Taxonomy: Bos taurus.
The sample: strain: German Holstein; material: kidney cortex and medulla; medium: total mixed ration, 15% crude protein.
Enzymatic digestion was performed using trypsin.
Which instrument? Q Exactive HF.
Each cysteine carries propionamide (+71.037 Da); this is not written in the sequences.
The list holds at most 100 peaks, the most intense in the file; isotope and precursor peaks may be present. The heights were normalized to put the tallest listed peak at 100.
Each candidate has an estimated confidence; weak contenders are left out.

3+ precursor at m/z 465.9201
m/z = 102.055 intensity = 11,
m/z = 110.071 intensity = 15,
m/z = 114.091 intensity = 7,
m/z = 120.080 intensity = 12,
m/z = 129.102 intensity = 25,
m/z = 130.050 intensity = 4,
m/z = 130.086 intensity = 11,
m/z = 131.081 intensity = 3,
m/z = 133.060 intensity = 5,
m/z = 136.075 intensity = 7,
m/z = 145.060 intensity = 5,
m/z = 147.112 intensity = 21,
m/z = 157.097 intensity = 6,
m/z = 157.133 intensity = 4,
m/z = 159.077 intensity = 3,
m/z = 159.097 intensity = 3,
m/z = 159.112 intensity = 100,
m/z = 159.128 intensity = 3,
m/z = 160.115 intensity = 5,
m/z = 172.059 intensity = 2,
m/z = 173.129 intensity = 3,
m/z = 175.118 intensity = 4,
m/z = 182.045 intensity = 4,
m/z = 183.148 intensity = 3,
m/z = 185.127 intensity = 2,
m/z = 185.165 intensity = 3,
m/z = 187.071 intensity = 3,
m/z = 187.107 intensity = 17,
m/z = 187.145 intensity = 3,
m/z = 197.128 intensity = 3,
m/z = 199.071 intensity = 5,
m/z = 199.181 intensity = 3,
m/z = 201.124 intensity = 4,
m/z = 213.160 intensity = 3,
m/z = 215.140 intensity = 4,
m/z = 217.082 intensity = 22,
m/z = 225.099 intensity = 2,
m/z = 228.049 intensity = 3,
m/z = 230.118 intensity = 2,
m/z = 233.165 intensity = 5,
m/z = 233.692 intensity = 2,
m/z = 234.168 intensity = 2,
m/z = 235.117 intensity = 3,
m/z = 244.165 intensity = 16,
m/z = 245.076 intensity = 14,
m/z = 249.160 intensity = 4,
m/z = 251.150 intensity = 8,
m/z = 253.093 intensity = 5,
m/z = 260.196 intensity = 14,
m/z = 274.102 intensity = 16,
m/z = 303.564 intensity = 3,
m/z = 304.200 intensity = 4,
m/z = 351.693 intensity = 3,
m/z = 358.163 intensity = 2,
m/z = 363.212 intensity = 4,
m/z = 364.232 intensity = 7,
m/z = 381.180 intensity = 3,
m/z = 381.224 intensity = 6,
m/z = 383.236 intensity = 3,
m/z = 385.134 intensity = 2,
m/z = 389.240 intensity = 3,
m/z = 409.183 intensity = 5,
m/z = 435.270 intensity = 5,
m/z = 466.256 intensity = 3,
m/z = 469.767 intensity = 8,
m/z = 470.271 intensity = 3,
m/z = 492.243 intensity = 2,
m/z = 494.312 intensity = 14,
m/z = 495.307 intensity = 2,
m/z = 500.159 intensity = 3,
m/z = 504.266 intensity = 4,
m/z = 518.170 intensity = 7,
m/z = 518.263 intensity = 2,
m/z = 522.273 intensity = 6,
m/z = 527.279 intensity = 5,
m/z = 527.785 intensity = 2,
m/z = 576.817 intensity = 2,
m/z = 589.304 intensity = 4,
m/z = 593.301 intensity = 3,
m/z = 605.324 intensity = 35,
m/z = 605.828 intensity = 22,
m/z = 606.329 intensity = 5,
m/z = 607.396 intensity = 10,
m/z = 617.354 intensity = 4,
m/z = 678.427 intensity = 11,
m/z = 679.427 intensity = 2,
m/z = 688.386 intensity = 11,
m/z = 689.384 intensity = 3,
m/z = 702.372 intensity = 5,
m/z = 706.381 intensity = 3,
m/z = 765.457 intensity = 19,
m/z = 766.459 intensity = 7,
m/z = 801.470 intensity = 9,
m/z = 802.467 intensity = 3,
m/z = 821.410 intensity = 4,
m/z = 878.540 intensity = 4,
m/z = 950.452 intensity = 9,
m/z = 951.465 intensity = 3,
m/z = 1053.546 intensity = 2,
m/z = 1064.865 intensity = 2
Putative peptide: SVGVDHLALDEIK
Assignment confidence: 0.99
PTMs: none
Calculated monoisotopic mass: 1394.7405 Da
Matched intensity: 48%
Backbone bonds with an ion: 11 of 12
From protein: Glyoxylate reductase/hydroxypyruvate reductase (GRHPR, F1MB84)
Location: 82-94
Taxon: Bos taurus
Measured neutral mass: 1394.738 Da
Fragment assignments: 102.055 [immonium E], 110.071 [immonium H], 129.102 [y1-H2O], 130.086 [y1-NH3], 147.112 [y1], 159.112 [a2], 160.115 [a2 isotope], 187.107 [b2], 260.196 [y2], 358.163 [int LDE], 389.240 [y3], 409.183 [int GVDH], 435.270 [int HLAL], 469.767 [y8++], 470.271 [y8++ isotope], 504.266 [y4], 527.279 [y9++], 527.785 [y9++ isotope], 576.817 [y10++], 605.324 [y11++], 605.828 [y11++ isotope], 606.329 [y11++ 2nd isotope], 617.354 [y5], 688.386 [y6], 689.384 [y6 isotope], 801.470 [y7], 802.467 [y7 isotope], 1053.546 [y9]